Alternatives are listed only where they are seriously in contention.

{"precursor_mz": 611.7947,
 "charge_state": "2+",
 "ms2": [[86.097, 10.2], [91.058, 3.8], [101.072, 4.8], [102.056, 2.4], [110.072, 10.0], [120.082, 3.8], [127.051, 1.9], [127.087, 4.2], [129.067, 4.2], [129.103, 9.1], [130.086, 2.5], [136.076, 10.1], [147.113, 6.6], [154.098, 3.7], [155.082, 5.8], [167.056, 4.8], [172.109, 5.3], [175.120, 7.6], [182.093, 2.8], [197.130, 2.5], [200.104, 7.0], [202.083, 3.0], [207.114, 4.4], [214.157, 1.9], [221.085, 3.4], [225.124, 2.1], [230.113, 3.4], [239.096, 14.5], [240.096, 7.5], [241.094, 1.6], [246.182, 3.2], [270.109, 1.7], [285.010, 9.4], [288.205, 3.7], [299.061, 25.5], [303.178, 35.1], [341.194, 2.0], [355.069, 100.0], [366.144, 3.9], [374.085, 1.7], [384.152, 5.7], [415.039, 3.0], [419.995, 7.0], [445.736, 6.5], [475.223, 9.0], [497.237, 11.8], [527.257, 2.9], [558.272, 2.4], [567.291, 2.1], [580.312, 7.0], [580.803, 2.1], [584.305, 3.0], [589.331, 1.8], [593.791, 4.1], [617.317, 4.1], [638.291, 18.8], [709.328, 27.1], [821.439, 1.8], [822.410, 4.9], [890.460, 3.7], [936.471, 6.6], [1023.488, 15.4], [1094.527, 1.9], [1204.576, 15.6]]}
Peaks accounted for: L/I immonium 86.097; a1 101.072; Y immonium 136.076; a2 172.109; y1 175.120; b2-H2O 182.093; b2 200.104; b3-NH3 270.109; y2 303.178; b4-NH3 384.152; y4 475.223; b5-NH3 497.237; b6-H2O 567.291; y5 638.291; y6 709.328; y7 822.410; y9 1023.488; y10 1094.527
Best hit: QASNLAYGDQR [99%]
Modifications: none
Monoisotopic mass: 1221.5738 Da
Bond coverage: 8 of 10
Neutral mass: 1221.575 Da
Stretches of unproven order: S3-N4, G8-D9

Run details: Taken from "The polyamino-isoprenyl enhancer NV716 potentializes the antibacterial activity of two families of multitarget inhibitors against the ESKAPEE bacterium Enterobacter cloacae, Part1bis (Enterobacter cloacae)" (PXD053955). The material is from Enterobacter cloacae. Conditions of this sample: strain: ATCC 23355; material: cell lysate; extract: streptavidin enrichment of click-labelled proteins. Protease used: trypsin. Instrument used: Q Exactive Plus. Where isotope peaks gave a fragment's charge, it was converted to its singly charged m/z.